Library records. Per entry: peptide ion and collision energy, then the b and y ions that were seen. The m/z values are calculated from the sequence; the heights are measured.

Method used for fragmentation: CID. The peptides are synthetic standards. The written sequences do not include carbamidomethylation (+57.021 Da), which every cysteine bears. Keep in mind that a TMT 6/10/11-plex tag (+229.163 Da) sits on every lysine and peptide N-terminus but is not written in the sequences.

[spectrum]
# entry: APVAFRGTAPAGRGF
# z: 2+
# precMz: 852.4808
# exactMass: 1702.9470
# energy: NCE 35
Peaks
301.207 ... 33.7 "b1", 398.260 ... 2.2 "b2", 436.230 ... 6.7 "y4",
497.328 ... 10.1 "b3", 507.267 ... 3.4 "y5", 550.824 ... 3.4 "b9^2",
568.366 ... 21.4 "b4", 599.351 ... 2.2 "b10^2", 604.320 ... 21.4 "y6",
634.869 ... 9.0 "b11^2", 653.854 ... 2.2 "y13^2", 663.380 ... 10.1 "b12^2",
675.357 ... 15.7 "y7", 702.381 ... 44.9 "y14^2", 715.434 ... 15.7 "b5",
741.431 ... 94.4 "b13^2", 769.941 ... 100.0 "b14^2", 776.405 ... 10.1 "y8",
833.426 ... 54.0 "y9", 871.535 ... 18.0 "b6", 928.557 ... 5.6 "b7",
989.528 ... 2.2 "y10", 1029.604 ... 7.9 "b8", 1100.641 ... 19.1 "b9",
1136.596 ... 4.5 "y11", 1207.633 ... 1.1 "y12", 1268.731 ... 4.5 "b11",
1306.702 ... 2.2 "y13", 1325.753 ... 5.6 "b12", 1403.754 ... 11.2 "y14"

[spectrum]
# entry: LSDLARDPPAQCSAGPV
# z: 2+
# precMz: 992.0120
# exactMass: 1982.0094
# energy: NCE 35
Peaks
343.198 ... 3.0 "y4", 430.286 ... 3.0 "b2", 545.313 ... 30.0 "b3",
590.260 ... 2.0 "y6", 633.356 ... 1.0 "b10^2", 658.397 ... 6.0 "b4",
697.385 ... 4.0 "b11^2", 718.319 ... 2.0 "y7", 729.434 ... 7.0 "b5",
777.372 ... 9.0 "y15^2", 789.356 ... 2.0 "y8", 820.888 ... 20.0 "y16^2",
856.435 ... 34.0 "b14^2", 884.946 ... 36.0 "b15^2", 885.536 ... 34.0 "b6",
886.409 ... 10.0 "y9", 933.472 ... 5.0 "b16^2", 1000.562 ... 100.0 "b7",
1097.615 ... 3.0 "b8", 1098.488 ... 4.0 "y11", 1254.590 ... 5.0 "y12",
1265.705 ... 5.0 "b10", 1325.627 ... 4.0 "y13", 1393.764 ... 6.0 "b11",
1438.711 ... 23.0 "y14", 1553.738 ... 3.0 "y15", 1640.770 ... 6.0 "y16",
1711.864 ... 1.0 "b14", 1768.885 ... 3.0 "b15"

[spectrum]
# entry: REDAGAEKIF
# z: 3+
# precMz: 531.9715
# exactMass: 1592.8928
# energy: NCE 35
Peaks
166.086 ... 2.0 "y1", 193.639 ... 3.0 "b1^2", 258.161 ... 6.0 "b2^2",
315.674 ... 100.0 "b3^2", 351.193 ... 5.0 "b4^2", 379.703 ... 7.0 "b5^2",
386.271 ... 2.0 "b1", 415.222 ... 9.0 "b6^2", 479.743 ... 27.0 "b7^2",
482.787 ... 27.0 "y7^2", 515.314 ... 1.0 "b2", 630.341 ... 3.0 "b3",
636.428 ... 20.0 "y3", 658.372 ... 15.0 "b8^2", 701.378 ... 3.0 "b4",
714.914 ... 5.0 "b9^2", 758.399 ... 1.0 "b5", 765.471 ... 5.0 "y4",
829.437 ... 1.0 "b6", 836.508 ... 2.0 "y5", 893.529 ... 4.0 "y6",
958.479 ... 2.0 "b7", 964.567 ... 26.0 "y7"

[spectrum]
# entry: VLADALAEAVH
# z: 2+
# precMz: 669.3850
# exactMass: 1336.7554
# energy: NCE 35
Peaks
255.145 ... 12.0 "y2", 326.182 ... 8.0 "y3", 329.239 ... 1.0 "b1",
442.323 ... 100.0 "b2", 455.225 ... 13.0 "y4", 505.269 ... 3.0 "y10^2",
513.360 ... 7.0 "b3", 526.262 ... 8.0 "y5", 628.387 ... 32.0 "b4",
639.346 ... 26.0 "y6", 699.424 ... 19.0 "b5", 710.383 ... 12.0 "y7",
812.508 ... 35.0 "b6", 825.410 ... 4.0 "y8", 883.545 ... 15.0 "b7",
896.447 ... 5.0 "y9", 1012.588 ... 13.0 "b8", 1083.625 ... 19.0 "b9",
1182.693 ... 25.0 "b10"

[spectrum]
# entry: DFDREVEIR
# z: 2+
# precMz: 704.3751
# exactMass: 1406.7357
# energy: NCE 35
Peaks
288.203 ... 64.0 "y2", 345.197 ... 13.0 "b1", 401.233 ... 6.0 "y6^2",
417.246 ... 2.0 "y3", 492.266 ... 2.0 "b2", 516.314 ... 16.0 "y4",
532.280 ... 56.0 "y8^2", 560.777 ... 4.0 "b7^2", 607.292 ... 49.0 "b3",
617.319 ... 15.0 "b8^2", 645.357 ... 10.0 "y5", 763.394 ... 3.0 "b4",
801.458 ... 37.0 "y6", 892.436 ... 11.0 "b5", 916.485 ... 1.0 "y7",
991.505 ... 3.0 "b6", 1063.553 ... 10.0 "y8", 1120.547 ... 100.0 "b7",
1233.631 ... 14.0 "b8"

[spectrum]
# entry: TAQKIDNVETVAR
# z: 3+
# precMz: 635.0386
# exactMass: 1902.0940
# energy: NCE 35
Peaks
246.156 ... 1.0 "y2", 331.218 ... 3.0 "b1", 402.255 ... 2.0 "b2",
444.289 ... 10.0 "b4^2", 446.272 ... 12.0 "y4", 500.831 ... 7.0 "b5^2",
508.772 ... 1.0 "y9^2", 530.314 ... 3.0 "b3", 558.345 ... 100.0 "b6^2",
575.315 ... 4.0 "y5", 615.366 ... 18.0 "b7^2", 664.901 ... 12.0 "b8^2",
674.383 ... 3.0 "y6", 687.401 ... 4.0 "y10^2", 729.422 ... 34.0 "b9^2",
751.430 ... 4.0 "y11^2", 779.946 ... 18.0 "b10^2", 786.949 ... 17.0 "y12^2",
788.426 ... 42.0 "y7", 829.480 ... 12.0 "b11^2", 864.998 ... 21.0 "b12^2",
887.571 ... 3.0 "b4", 903.453 ... 6.0 "y8", 1016.537 ... 3.0 "y9"

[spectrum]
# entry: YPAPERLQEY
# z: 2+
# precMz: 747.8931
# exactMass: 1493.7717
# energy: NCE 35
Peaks
393.234 ... 39.0 "b1", 472.264 ... 5.0 "b6^2", 490.286 ... 2.0 "b2",
528.806 ... 1.0 "b7^2", 552.266 ... 1.0 "y4", 561.323 ... 13.0 "b3",
592.835 ... 8.0 "b8^2", 657.356 ... 29.0 "b9^2", 658.376 ... 13.0 "b4",
708.367 ... 10.0 "y5", 787.419 ... 7.0 "b5", 934.463 ... 9.0 "y7",
943.520 ... 1.0 "b6", 1005.500 ... 3.0 "y8", 1102.553 ... 100.0 "y9"

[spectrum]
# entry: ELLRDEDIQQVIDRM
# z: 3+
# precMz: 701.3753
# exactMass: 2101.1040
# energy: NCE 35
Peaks
306.159 ... 19.6 "y2", 359.213 ... 5.9 "b1", 371.245 ... 5.9 "b4^2",
421.186 ... 3.9 "y3", 428.758 ... 21.6 "b5^2", 472.297 ... 5.9 "b2",
493.279 ... 17.7 "b6^2", 501.774 ... 13.7 "y8^2", 534.270 ... 9.8 "y4",
550.793 ... 100.0 "b7^2", 585.381 ... 9.8 "b3", 607.335 ... 11.8 "b8^2",
633.339 ... 11.8 "y5", 671.364 ... 31.4 "b9^2", 735.393 ... 52.9 "b10^2",
759.372 ... 2.0 "y12^2", 761.397 ... 9.8 "y6", 784.928 ... 21.6 "b11^2",
815.914 ... 3.9 "y13^2", 841.470 ... 13.7 "b12^2", 856.509 ... 3.9 "b5",
872.457 ... 19.6 "y14^2", 889.456 ... 9.8 "y7", 898.983 ... 96.1 "b13^2",
985.552 ... 3.9 "b6", 1002.540 ... 47.1 "y8", 1100.578 ... 5.9 "b7",
1117.567 ... 7.8 "y9", 1213.663 ... 2.0 "b8", 1246.610 ... 5.9 "y10",
1361.637 ... 2.0 "y11"

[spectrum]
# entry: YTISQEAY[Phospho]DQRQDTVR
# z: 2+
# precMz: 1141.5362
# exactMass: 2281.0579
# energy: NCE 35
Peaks
375.235 ... 19.0 "y3", 393.234 ... 6.0 "b1", 490.262 ... 3.0 "y4",
494.281 ... 10.0 "b2", 607.365 ... 15.0 "b3", 618.321 ... 7.0 "y5",
666.291 ... 1.0 "y10^2", 694.397 ... 9.0 "b4", 730.812 ... 2.0 "y11^2",
774.422 ... 4.0 "y6", 794.841 ... 2.0 "y12^2", 822.456 ... 14.0 "b5",
832.880 ... 1.0 "b11^2", 838.357 ... 2.0 "y13^2", 894.899 ... 2.0 "y14^2",
896.909 ... 5.0 "b12^2", 902.480 ... 89.0 "y7", 945.423 ... 11.0 "y15^2",
951.498 ... 31.0 "b6", 954.422 ... 6.0 "b13^2", 1004.946 ... 3.0 "b14^2",
1017.507 ... 12.0 "y8", 1022.536 ... 16.0 "b7", 1054.480 ... 15.0 "b15^2",
1260.537 ... 4.0 "y9", 1265.565 ... 8.0 "b8", 1331.574 ... 13.0 "y10",
1380.592 ... 100.0 "b9", 1460.617 ... 3.0 "y11", 1508.651 ... 4.0 "b10",
1588.675 ... 1.0 "y12", 1664.752 ... 4.0 "b11", 1675.707 ... 8.0 "y13",
1788.791 ... 2.0 "y14", 1792.810 ... 5.0 "b12", 1889.839 ... 6.0 "y15",
1907.837 ... 29.0 "b13"